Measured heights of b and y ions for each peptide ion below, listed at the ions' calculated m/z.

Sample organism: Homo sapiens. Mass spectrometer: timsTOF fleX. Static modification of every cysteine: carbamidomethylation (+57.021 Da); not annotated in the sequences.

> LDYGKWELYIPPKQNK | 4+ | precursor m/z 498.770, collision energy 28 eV
866.459 [48] [b14^2]
892.420 [100] [b7]
987.562 [38] [y8]
1005.504 [40] [b8]
1168.567 [54] [b9]

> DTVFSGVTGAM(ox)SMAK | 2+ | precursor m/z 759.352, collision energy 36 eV
711.316 [47] [y7]
812.364 [70] [y8]
911.432 [79] [y9]
935.447 [57] [b10]
968.454 [79] [y10]
1055.486 [100] [y11]
1082.482 [53] [b11]
1202.554 [45] [y12]

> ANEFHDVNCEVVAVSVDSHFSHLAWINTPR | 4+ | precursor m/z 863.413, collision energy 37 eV
599.257 [58] [b5]
836.375 [15] [b15^2]
840.916 [56] [y14^2]
857.463 [10] [y7]
890.450 [41] [y15^2]
927.396 [89] [b8]
933.966 [57] [y16^2]
943.423 [36] [b17^2]
970.547 [32] [y8]
983.500 [71] [y17^2]
1019.019 [100] [y18^2]
1068.553 [66] [y19^2]
1087.426 [31] [b9]
1118.087 [61] [y20^2]
1216.469 [54] [b10]

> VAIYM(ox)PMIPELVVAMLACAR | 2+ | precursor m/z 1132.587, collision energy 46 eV
891.454 [100] [y8]
935.473 [69] [b8]
990.522 [43] [y9]
1032.526 [59] [b9]
1329.702 [84] [y12]

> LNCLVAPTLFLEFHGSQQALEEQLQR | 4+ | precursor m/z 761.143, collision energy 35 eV
665.341 [51] [y11^2]
762.382 [100] [y13^2]
856.945 [51] [b15^2]
869.455 [52] [b8]
900.437 [34] [y15^2]
900.461 [14] [b16^2]
915.489 [42] [y7]
956.979 [50] [y16^2]
982.539 [58] [b9]
986.527 [35] [y8]
1028.520 [43] [b18^2]
1030.513 [12] [y17^2]
1064.038 [30] [b19^2]
1114.585 [52] [y9]
1186.106 [31] [y20^2]

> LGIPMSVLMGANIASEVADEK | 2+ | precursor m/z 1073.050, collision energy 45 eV
561.288 [43] [y5]
777.362 [11] [y7]
848.400 [40] [y8]
942.515 [100] [b9]
961.484 [30] [y9]
999.537 [48] [b10]
1070.574 [21] [b11]
1075.527 [71] [y10]
1146.564 [53] [y11]
1184.617 [27] [b12]
1203.585 [18] [y12]

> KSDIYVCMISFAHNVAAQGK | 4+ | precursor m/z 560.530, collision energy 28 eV
708.339 [66] [b12^2]
866.408 [80] [b7]
895.474 [57] [y9]
997.448 [100] [b8]
1042.543 [15] [y10]
1129.575 [54] [y11]

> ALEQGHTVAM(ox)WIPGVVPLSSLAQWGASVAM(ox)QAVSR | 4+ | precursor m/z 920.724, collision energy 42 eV
739.364 [20] [y14^2]
778.388 [72] [y7]
836.426 [72] [b8]
877.456 [63] [y8]
907.463 [46] [b9]
964.488 [95] [y9]
988.007 [91] [y19^2]
1002.025 [80] [b19^2]
1035.525 [100] [y10]
1037.541 [34] [y20^2]
1045.541 [42] [b20^2]
1054.499 [66] [b10]
1092.547 [88] [y11]
1137.601 [95] [b22^2]
1164.112 [57] [y23^2]
1201.630 [82] [b23^2]
1240.578 [97] [b11]
1313.694 [18] [y25^2]
1422.730 [15] [y27^2]

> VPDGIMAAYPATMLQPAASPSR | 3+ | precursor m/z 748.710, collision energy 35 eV
745.377 [61] [y14^2]
813.421 [17] [y8]
816.414 [75] [y16^2]
881.934 [100] [y17^2]
918.439 [66] [b9]
926.505 [63] [y9]
1015.492 [81] [b10]
1057.546 [92] [y10]
1086.529 [73] [b11]
1158.594 [86] [y11]
1187.577 [71] [b12]